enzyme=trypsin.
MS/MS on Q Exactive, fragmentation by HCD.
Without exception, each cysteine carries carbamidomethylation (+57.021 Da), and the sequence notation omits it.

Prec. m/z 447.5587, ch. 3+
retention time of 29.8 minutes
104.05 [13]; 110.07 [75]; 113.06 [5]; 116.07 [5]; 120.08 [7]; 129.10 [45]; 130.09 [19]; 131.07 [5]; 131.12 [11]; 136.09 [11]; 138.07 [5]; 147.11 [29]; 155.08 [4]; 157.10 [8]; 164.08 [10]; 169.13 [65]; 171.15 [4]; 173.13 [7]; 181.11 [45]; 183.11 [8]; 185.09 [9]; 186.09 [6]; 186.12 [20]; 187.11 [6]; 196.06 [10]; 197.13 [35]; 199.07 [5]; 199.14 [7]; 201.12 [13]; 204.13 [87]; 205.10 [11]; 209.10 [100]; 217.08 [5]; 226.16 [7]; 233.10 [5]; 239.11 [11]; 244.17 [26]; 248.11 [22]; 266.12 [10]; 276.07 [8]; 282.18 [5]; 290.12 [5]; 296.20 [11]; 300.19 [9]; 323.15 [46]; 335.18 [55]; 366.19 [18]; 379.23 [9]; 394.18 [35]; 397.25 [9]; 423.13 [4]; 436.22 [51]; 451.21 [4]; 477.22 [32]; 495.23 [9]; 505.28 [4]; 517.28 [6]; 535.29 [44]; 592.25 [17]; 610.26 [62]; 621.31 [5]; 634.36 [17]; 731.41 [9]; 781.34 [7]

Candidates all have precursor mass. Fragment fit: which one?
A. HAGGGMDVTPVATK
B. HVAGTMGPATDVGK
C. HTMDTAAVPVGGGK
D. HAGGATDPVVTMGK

Chosen: D (HAGGATDPVVTMGK).

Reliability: almost certain, 99%
What each peak is: 104.05 (imm M); 110.07 (imm H); 129.10 (y1-H2O); 130.09 (y1-NH3); 147.11 (y1); 169.13 (int PV-CO); 171.15 (int VV-CO); 173.13 (int VT-CO); 181.11 (a2); 183.11 (int VT-H2O); 186.09 (int AGG); 186.12 (y2-H2O); 187.11 (y2-NH3); 197.13 (int PV); 199.07 (int TD-H2O); 199.14 (int VV); 201.12 (int VT); 204.13 (y2); 205.10 (int TM-CO); 209.10 (b2); 217.08 (int TD); 233.10 (int TM); 239.11 (b6-H2O^2); 266.12 (b3); 282.18 (int VVT-H2O); 290.12 (int TMG); 296.20 (int PVV); 300.19 (int VVT); 323.15 (b4); 335.18 (y3); 366.19 (a5); 394.18 (b5); 397.25 (int PVVT); 436.22 (y4); 477.22 (b6-H2O); 495.23 (b6); 517.28 (y5-H2O); 535.29 (y5); 592.25 (b7-H2O); 610.26 (b7); 634.36 (y6); 731.41 (y7)